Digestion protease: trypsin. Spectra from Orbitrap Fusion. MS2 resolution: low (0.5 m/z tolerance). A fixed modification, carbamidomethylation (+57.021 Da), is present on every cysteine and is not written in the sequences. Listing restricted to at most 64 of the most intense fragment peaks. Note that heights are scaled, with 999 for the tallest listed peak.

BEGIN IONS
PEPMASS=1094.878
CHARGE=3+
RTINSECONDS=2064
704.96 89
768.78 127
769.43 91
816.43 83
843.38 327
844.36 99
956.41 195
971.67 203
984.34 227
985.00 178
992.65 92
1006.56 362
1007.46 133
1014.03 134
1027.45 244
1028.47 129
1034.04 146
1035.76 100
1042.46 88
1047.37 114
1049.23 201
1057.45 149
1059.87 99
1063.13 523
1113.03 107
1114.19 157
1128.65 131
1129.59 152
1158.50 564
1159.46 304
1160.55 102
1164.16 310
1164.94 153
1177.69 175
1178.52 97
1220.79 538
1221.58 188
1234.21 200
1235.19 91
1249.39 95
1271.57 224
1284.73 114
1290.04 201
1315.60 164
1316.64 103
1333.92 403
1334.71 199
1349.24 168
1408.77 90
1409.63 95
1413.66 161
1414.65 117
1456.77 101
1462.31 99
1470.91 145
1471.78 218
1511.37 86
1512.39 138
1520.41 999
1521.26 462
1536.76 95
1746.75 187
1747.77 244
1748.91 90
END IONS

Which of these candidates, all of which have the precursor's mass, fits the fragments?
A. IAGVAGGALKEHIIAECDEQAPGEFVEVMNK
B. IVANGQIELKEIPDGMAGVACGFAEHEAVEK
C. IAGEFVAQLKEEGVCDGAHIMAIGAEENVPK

Choice C, IAGEFVAQLKEEGVCDGAHIMAIGAEENVPK. Matched fragment ions of the b and y series: 5 for A, 5 for B and 33 for C.

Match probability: 0.99
Explained peaks: 1520.41 -> b29^2, 1158.50 -> y11, 1220.79 -> b23^2, 1063.13 -> b20^2, 1333.92 -> y25^2, 1006.56 -> b19^2, 843.38 -> y8, 1164.16 -> b22^2, 1159.46 -> y11 isotope, 1027.45 -> y10, 1747.77 -> b16 isotope, 984.34 -> y19^2, 1271.57 -> y12, 1471.78 -> b14, 971.67 -> y27^3, 1049.23 -> y20^2, 1234.21 -> y23^2, 956.41 -> y9, 1746.75 -> b16, 1177.69 -> y22^2, 1349.24 -> b26^2, 1315.60 -> b12, 1413.66 -> b27^2, 1057.45 -> b10 or y30^3, 1470.91 -> b28^2, 1128.65 -> b21^2, 1028.47 -> y10 isotope, 768.78 -> y15^2, 1284.73 -> b25^2, 1316.64 -> b12 isotope, 1456.77 -> y27^2, 844.36 -> y8 isotope, 1409.63 -> y13 isotope, 1536.76 -> y15, 1408.77 -> y13, 704.96 -> y13^2, 816.43 -> b8 or b15^2